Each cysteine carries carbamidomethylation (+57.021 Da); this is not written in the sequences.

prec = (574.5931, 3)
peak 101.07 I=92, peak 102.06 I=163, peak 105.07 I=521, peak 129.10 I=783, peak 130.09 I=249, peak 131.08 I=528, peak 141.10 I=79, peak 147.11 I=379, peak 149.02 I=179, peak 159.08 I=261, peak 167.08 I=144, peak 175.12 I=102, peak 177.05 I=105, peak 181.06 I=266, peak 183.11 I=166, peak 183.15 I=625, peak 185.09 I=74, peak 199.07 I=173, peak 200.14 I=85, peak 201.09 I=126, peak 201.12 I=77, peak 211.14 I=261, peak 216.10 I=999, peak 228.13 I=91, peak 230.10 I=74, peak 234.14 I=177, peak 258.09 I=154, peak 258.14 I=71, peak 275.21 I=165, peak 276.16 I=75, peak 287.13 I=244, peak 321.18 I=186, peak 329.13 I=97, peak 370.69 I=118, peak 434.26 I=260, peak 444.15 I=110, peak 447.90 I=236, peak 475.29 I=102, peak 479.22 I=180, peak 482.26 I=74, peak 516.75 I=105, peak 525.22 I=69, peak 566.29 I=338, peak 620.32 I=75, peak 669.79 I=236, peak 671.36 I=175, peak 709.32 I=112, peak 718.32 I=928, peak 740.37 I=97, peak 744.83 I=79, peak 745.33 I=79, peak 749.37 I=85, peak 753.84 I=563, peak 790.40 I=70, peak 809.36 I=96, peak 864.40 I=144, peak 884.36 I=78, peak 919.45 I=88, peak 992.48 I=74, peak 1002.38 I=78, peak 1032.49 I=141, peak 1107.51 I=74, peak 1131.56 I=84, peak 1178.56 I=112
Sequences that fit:
* SQAPCAN[Deamidated]KDEADLSSK - 99%
Elemental formula: C68H112N20O30S
Share of listed intensity explained: 57%
Backbone bonds with an ion: 13 of 15
Source protein: Transmembrane protein 209 (TMEM209, Q96SK2)
Residues: 297-312
Species: Homo sapiens
Stretches of unproven order: S1-Q2, A11-D12
Assigned peaks: y1 147.11, y2 234.14, y3 321.18, y4 434.26, y6 620.32, y7 749.37, y8 864.40, y9 992.48, y10 1107.51, y11 1178.56, y12 2+ 669.79, y13 2+ 718.32, y13 3+ 479.22, y14 2+ 753.84, b2 216.10, b3 287.13, y1-H2O 129.10, y1-NH3 130.09, y13-H2O 2+ 709.32, y14-NH3 2+ 745.33, y15-NH3 2+ 809.36, b2-NH3 199.07, int. LS-H2O 183.11, int. EA 201.09, int. LS 201.12, int. PC-CO 230.10, int. PC 258.09, int. APC 329.13, int. PCAN[Deamidated] 444.15, imm(Q) 101.07, imm(E) 102.06

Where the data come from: Sample organism: Homo sapiens. Digestion protease: trypsin. Precursor fragmentation: HCD.